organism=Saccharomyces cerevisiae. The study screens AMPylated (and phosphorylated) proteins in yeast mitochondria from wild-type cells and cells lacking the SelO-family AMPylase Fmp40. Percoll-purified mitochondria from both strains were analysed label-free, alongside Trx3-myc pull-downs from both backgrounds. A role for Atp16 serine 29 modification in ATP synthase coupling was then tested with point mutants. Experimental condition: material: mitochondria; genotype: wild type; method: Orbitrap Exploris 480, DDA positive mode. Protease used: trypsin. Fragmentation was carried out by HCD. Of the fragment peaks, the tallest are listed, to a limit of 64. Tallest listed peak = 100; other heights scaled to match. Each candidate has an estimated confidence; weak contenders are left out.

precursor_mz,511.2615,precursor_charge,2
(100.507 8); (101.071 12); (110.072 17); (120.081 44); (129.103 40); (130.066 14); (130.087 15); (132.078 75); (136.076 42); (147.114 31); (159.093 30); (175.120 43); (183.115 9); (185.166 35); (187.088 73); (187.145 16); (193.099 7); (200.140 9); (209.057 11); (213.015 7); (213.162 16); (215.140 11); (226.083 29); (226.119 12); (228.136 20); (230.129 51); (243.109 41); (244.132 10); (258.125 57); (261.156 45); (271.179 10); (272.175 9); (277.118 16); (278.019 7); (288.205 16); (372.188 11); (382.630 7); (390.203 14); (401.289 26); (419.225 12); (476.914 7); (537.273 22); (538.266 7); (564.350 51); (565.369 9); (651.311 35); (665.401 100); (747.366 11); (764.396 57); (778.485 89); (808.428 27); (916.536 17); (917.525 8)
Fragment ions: 120.081: imm. F | 129.103: y1-H2O | 130.087: y1-NH3 | 147.114: y1 | 159.093: imm. W | 230.129: a2 | 244.132: y2-NH3 | 258.125: b2 | 261.156: y2 | 372.188: y3-H2O | 390.203: y3 | 537.273: y4 | 651.311: y5 | 747.366: y6-NH3 | 764.396: y6
Putative IDs:
- AWLNFENK (near certain)
Molecular formula: C48H68N12O13; Calculated monoisotopic mass: 1020.5029 Da; Precursor error: +5.4 ppm; Share of listed intensity explained: 34%; Bond coverage: 6 of 7; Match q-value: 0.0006; Protein: Intron-encoded DNA endonuclease aI4 (AI4, P03878); Protein positions: 545-552; Observed mass: 1020.508 Da; Order not fixed by the main ion series: A1-W2